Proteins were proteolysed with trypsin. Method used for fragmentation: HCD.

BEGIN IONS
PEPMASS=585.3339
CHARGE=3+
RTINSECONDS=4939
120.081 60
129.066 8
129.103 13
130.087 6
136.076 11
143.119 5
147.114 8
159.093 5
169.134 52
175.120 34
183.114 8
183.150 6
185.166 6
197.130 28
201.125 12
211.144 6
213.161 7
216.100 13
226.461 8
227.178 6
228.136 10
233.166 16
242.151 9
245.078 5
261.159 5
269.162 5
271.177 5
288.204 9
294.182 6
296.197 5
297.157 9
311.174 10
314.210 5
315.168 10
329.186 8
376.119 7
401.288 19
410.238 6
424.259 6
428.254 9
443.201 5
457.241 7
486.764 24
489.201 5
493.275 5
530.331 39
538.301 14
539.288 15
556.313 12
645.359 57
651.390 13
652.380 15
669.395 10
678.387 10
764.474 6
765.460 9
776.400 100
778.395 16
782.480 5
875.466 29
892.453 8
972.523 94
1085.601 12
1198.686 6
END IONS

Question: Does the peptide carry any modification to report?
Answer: No, there is none to report.

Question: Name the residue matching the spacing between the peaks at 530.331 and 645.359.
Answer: Difference 115.028, in line with aspartate (D) (residue mass 115.027).

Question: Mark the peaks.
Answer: y1 = 175.120, y2 = 288.204, y3 = 401.288, y4 = 530.331, y5 = 645.359, y6 = 776.400, y7 = 875.466, y8 = 972.523, y8 2+ = 486.764, y9 = 1085.601, y10 = 1198.686, b2 = 129.066, b3 = 242.151, b5 = 457.241, b6 = 556.313, b7 = 669.395, b8 = 782.480, y2-NH3 = 271.177, b6-H2O = 538.301, b6-NH3 = 539.288, b7-H2O = 651.390, b8-H2O = 764.474, b8-NH3 = 765.460, int. PV-CO = 169.134, int. TV-H2O = 183.114, int. LP-CO = 183.150, int. VI-CO = 185.166, int. PV = 197.130, int. TV = 201.125, int. LP = 211.144, int. VI = 213.161, int. NT = 216.100, int. IL = 227.178, int. LN = 228.136, int. DE = 245.078, int. TVI-H2O = 296.197, int. NTV-H2O = 297.157, int. LNT-H2O = 311.174, int. TVI = 314.210, int. NTV = 315.168, int. LNT = 329.186, int. MDE = 376.119, int. LNTV = 428.254, int. MDEL = 489.201

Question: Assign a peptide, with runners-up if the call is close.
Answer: GALNTVILPVMDELIR, 0.99

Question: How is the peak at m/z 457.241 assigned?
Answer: That peak, m/z 457.241, is b5: the first 5 residues (GALNT), charge 1+.

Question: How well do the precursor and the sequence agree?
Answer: Error -0.5 ppm vs. calculated m/z 585.3342.

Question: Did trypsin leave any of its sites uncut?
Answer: The peptide contains none.

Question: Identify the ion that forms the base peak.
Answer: You are looking at y6 at m/z 776.400, which corresponds to the last 6 residues (MDELIR), charge 1+.